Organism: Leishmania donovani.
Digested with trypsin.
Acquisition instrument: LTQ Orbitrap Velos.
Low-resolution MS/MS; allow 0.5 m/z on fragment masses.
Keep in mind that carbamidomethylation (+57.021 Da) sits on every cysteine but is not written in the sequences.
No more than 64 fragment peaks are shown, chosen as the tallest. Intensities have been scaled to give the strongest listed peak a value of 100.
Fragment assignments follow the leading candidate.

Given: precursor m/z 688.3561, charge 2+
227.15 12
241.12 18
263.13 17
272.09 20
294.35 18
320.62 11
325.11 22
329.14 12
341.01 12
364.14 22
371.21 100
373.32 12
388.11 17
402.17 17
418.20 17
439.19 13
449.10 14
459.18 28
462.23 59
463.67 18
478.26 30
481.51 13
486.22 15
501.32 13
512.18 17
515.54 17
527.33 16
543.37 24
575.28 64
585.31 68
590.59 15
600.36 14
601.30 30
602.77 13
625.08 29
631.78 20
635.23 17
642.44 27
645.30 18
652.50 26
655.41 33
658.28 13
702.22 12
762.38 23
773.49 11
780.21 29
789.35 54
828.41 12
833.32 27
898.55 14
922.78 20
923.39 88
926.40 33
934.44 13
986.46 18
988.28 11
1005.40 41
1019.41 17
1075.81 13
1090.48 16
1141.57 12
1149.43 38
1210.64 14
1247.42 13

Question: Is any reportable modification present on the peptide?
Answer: None to report.

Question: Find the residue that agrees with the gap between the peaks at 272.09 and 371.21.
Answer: The distance between the peaks is 99.12, which fits the residue mass of valine (V), 99.07.

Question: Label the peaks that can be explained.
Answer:
m/z 227.15: b2
m/z 272.09: y2
m/z 371.21: y3
m/z 462.23: y8^2+
m/z 486.22: y4
m/z 543.37: y5
m/z 575.28: y10^2+
m/z 631.78: y11^2+
m/z 833.32: b7
m/z 923.39: y8
m/z 1005.40: b9
m/z 1149.43: y10

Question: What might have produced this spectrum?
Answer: LLPEHNEGDVPR - very strong